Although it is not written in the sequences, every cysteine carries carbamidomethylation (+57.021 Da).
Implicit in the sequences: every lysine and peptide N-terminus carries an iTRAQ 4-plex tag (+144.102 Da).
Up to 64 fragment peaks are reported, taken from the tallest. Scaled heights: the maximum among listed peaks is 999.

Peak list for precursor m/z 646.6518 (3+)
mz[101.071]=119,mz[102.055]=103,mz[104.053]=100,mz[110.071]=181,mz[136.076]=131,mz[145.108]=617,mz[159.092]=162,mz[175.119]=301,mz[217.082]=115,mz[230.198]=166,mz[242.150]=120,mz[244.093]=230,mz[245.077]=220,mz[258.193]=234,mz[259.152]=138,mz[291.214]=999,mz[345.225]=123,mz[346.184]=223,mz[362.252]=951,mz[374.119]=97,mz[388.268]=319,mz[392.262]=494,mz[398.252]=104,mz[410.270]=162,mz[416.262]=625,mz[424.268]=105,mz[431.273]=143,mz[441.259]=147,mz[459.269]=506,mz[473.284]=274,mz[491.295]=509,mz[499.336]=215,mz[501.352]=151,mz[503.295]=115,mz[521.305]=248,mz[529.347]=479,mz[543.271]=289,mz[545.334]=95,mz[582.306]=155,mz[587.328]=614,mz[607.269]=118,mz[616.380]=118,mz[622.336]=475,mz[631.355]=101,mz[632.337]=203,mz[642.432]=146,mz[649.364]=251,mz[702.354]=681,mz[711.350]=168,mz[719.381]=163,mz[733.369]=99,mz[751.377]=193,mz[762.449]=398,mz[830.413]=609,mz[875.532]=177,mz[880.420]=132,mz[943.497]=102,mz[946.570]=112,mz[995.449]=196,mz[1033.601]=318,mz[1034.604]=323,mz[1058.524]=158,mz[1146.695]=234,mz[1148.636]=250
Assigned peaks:
ion	m/z
Imm-Q	101.07
Imm-E	102.06
Imm-M	104.05
intact tag	145.11
DE-28 internal	217.08
LQ internal	242.15
QD internal	244.09
DE internal	245.08
b1	259.15
y1	291.21
y2-17	345.23
b2	346.18
y2	362.25
DEE internal	374.12
a3	431.27
b3-18	441.26
b3	459.27
y3-18	473.28
y3	491.30
b4	587.33
y4	622.34
b5	702.35
y5-18	733.37
y5	751.38
b6	830.41
y6	880.42
b7	943.50
y7	995.45
b8	1058.52
Peptide call: NSLQDQLDEEMEAK
Estimated probability: 99%
Other contenders: none
Mods: only the fixed ones
Elemental formula: C74[13C]6H132N20[15N]2O31S
Calculated mass: 1936.9292 Da
Error: +2.3 ppm
Explained intensity: 54%
Neutral mass: 1936.934 Da

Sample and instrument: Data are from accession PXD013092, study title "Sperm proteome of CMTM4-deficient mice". The sample under study is from Mus musculus. Sample details: material: sperm; itraq mix: Cmtm4 knockout and wild type. The digest was prepared with trypsin. The experiment used Q Exactive as its mass spectrometer.